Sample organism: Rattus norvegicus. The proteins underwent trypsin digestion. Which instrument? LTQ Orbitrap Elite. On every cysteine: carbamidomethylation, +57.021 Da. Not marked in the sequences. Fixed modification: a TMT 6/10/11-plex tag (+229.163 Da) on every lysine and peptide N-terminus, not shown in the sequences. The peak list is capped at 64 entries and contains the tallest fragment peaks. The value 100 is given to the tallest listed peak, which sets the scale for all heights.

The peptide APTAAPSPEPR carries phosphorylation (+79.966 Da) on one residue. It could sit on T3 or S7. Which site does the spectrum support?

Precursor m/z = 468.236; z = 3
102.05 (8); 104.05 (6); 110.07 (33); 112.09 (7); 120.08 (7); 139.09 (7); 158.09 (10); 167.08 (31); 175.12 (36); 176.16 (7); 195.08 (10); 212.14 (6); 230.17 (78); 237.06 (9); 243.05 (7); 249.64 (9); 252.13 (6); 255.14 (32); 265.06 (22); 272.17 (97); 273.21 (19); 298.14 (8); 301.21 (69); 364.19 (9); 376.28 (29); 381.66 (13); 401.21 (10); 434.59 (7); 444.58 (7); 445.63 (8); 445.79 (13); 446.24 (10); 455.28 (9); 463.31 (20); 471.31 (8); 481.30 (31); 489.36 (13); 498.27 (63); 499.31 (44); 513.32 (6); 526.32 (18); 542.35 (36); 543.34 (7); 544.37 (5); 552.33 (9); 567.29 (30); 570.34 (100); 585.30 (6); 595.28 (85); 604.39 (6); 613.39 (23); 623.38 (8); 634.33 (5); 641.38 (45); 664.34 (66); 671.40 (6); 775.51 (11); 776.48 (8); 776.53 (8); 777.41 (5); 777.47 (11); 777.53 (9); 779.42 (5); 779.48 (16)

S7 accounts for b3 at 499.31, b4 at 570.34 and b5 at 641.38, which T3 cannot do. The peptide is APTAAPS[Phospho]PEPR; the site is S7.

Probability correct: 99%
Peaks accounted for:
  175.12 y1 +R
  272.17 y2 +P
  401.21 y3 +E
  498.27 y4 +P
  249.64 y4++
  381.66 y6++ +PS[Phospho]
  301.21 b1 +A
  499.31 b3 +PT
  570.34 b4 +A
  641.38 b5 +A
  158.09 y1-NH3
  255.14 y2-NH3
  567.29 y5-H3PO4
  664.34 y6-H3PO4
  481.30 b3-H2O
  552.33 b4-H2O
  623.38 b5-H2O
  273.21 a1
  471.31 a3
  542.35 a4
  613.39 a5
  237.06 int. PS[Phospho]-CO
  265.06 int. PS[Phospho]
  102.05 immonium E
  112.09 immonium R-NH3
  230.17 cleaved tag